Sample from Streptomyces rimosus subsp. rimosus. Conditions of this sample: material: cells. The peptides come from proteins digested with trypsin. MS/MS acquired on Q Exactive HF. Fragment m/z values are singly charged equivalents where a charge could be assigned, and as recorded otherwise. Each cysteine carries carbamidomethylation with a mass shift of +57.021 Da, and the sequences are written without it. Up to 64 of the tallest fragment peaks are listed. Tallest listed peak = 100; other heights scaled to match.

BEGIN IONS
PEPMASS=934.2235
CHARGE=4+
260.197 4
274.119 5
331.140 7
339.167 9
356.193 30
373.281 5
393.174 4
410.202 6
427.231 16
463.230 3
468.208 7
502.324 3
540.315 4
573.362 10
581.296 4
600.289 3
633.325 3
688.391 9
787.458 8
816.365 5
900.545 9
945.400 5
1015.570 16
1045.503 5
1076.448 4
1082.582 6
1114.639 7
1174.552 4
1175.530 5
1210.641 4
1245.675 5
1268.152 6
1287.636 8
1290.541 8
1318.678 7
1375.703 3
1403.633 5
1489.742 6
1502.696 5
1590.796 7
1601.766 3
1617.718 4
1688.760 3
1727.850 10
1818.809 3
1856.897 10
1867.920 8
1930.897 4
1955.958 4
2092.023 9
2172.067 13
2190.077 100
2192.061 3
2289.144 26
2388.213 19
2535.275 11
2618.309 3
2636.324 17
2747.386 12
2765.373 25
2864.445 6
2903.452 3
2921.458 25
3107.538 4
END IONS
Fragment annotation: 260.20: y2 | 373.28: y3 | 502.32: y4 | 573.36: y5 | 688.39: y6 | 787.46: y7 | 900.55: y8 | 1015.57: y9 | 1114.64: y10 | 1245.68: y11 | 1489.74: y13 | 1590.80: y14 | 1727.85: y15 | 1856.90: y16 | 1955.96: y17 | 2190.08: y19 | 2289.14: y20 | 2388.21: y21 | 2535.28: y22 | 1268.15: y22^2+ | 2636.32: y23 | 1318.68: y23^2+ | 2765.37: y24 | 2864.45: y25 | 2921.46: y26 | 3107.54: y27 | 356.19: b3 | 427.23: b4 | 540.32: b5 | 2172.07: y19-18 | 2618.31: y23-18 | 2747.39: y24-18 | 2903.45: y26-18 | 339.17: b3-17 | 410.20: b4-17 | 274.12: internal SW | 331.14: internal SWG | 463.23: internal PHVE | 600.29: internal PHVEH
Proposed peptide: NQLALSWGVETFVVPHVEHTDEMVDLVDAELLK (confidence 0.99)
Elemental formula: C168H261N41O53S | Calculated monoisotopic mass: 3732.8709 Da | Mass error: -1.6 ppm | Intensity explained: 80% | Protein match: Pyruvate kinase (pyk1, A0ABY3YYB1) | Organism: Streptomyces rimosus | Residues the ladder does not order: N1-L3, P15-H16, D21-E22, L32-K33